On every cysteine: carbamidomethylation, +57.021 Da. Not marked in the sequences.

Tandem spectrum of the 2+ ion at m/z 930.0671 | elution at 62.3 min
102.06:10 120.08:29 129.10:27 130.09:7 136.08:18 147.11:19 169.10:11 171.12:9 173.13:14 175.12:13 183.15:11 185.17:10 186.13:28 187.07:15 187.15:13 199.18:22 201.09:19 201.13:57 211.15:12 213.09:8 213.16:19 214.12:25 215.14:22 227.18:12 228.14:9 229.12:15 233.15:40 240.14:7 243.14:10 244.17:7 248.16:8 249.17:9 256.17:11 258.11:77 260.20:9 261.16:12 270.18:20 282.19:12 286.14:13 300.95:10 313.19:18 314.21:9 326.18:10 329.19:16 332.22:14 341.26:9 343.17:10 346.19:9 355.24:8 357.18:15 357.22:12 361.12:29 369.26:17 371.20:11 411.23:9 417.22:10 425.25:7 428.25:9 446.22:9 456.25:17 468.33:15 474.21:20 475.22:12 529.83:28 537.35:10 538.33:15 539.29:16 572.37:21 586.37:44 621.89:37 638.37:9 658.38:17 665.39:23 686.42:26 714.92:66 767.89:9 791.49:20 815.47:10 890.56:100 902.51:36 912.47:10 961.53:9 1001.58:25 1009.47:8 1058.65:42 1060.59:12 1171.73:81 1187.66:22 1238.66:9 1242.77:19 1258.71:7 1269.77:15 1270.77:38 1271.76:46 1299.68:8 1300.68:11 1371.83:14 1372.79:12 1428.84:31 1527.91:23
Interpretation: LGVVVVSHVPAIAEGVVTL
Probability: 0.99
Elemental formula: C86H147N21O24; Precursor error: +14.4 ppm; Bond coverage: 13 of 18; From protein: phosphoenolpyruvate--glycerone phosphotransferase (dhaM, A0AAW9K1T7); Location: 4-22; Taxon: Carnobacterium maltaromaticum; Measured neutral mass: 1858.120 Da; Cleavage: one end was not made by the enzyme
Ion assignments:
ion	m/z
b9	890.56
b12	1171.73
internal AEG	258.11
b15^2+	714.92
b12^2+	586.37
b11	1058.65
y2	233.15
b13^2+	621.89
b15	1428.84
b11^2+	529.83
b14^2+	686.42
b16	1527.91
y2-18	215.14
b3	270.18
b8	791.49
b13	1242.77
b4	369.26
internal PAIAEG	539.29
b5	468.33
y3	332.22
b14	1371.83
internal EGV	286.14
internal PAI	282.19
internal GVV	256.17
internal IAEG	371.20
immonium E	102.06
a4	341.26
b2	171.12
y3-18	314.21
internal GVVV	355.24

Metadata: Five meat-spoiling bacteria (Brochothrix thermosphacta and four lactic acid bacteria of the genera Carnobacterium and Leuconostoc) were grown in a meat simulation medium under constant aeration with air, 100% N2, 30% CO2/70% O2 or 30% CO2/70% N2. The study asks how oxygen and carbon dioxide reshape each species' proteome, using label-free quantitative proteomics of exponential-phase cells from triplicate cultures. Sample conditions: material: bacterial cells; medium: meat simulation medium; time: exponential growth phase. Protease: trypsin. How were the spectra acquired? On Q Exactive HF-X, using HCD.